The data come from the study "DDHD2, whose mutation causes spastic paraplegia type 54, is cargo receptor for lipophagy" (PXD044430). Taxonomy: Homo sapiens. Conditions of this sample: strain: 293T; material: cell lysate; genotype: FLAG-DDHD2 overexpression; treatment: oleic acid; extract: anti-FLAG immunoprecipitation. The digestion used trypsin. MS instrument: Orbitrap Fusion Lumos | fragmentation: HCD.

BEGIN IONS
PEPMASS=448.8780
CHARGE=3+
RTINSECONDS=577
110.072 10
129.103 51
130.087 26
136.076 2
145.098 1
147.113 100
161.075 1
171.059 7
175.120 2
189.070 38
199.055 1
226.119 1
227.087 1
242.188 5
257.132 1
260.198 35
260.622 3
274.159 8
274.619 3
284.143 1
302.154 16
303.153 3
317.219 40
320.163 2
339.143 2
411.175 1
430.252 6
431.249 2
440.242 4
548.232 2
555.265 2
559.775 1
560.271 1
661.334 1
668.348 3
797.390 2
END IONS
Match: not identified
Measured neutral mass: 1343.612 Da